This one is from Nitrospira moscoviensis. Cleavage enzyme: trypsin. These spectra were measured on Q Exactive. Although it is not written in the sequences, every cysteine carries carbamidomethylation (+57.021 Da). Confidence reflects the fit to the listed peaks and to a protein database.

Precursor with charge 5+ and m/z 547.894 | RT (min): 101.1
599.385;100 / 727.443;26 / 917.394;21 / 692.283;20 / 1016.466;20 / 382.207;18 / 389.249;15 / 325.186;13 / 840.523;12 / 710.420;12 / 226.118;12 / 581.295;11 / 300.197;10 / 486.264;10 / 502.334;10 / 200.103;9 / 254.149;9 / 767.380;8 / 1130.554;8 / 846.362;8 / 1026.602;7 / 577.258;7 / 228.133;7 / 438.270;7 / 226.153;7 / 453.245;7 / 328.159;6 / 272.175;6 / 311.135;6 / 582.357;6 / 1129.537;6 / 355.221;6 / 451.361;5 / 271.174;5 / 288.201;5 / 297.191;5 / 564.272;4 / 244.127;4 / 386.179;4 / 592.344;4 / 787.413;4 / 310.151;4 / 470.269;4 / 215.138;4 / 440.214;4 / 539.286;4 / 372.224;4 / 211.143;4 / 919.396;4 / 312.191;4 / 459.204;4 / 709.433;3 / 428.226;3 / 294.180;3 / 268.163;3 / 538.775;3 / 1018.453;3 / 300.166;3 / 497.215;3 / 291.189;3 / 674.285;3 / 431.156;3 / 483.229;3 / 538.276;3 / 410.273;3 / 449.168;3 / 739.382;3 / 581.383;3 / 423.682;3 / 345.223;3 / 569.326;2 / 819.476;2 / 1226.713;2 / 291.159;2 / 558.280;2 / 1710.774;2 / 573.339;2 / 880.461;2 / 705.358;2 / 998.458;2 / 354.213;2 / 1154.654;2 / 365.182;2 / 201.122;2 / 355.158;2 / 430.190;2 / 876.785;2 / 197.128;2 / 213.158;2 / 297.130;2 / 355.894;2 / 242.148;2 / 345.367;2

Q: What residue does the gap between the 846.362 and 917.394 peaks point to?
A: A difference of 71.032 is observed; it matches alanine (A), residue mass 71.037.

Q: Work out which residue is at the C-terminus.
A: It is arginine (R).

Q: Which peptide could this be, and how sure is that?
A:
1) DKEGFDPGAVIPGVQAQWIQPLTIR (prob. 0.99)

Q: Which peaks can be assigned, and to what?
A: 197.13 (int(LT-H2O)), 200.10 (int(QA)), 211.14 (int(IP)), 213.16 (int(VI)), 215.14 (int(LT)), 226.12 (b_2-H2O), 228.13 (int(VQ)), 242.15 (int(IQ)), 244.13 (b_2), 254.15 (int(PGV)), 268.16 (int(IPG)), 271.17 (y_2-NH3), 288.20 (y_2), 291.19 (y_5-H2O^2), 294.18 (int(PLT-H2O)), 300.20 (y_5^2), 312.19 (int(PLT)), 325.19 (int(PGAV)), 328.16 (int(QAQ)), 355.16 (b_3-H2O), 355.22 (y_6-H2O^2), 372.22 (y_3-NH3), 382.21 (int(PGVQ)), 386.18 (int(AQW)), 389.25 (y_3), 423.68 (b_8^2), 428.23 (int(QWI)), 430.19 (b_4), 438.27 (int(PGAVI)), 453.25 (int(PGVQA)), 459.20 (b_9^2), 502.33 (y_4), 569.33 (y_9-NH3^2), 577.26 (b_5), 582.36 (y_5-NH3), 599.39 (y_5), 692.28 (b_6), 709.43 (y_6-H2O), 710.42 (y_6-NH3), 727.44 (y_6), 840.52 (y_7), 846.36 (b_8), 917.39 (b_9), 998.46 (b_10-H2O), 1016.47 (b_10), 1026.60 (y_8), 1129.54 (b_11), 1154.65 (y_9)

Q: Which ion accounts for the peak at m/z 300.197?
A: The ion at m/z 300.197 is y_5^2, corresponding to the last 5 residues (PLTIR), charge 2+.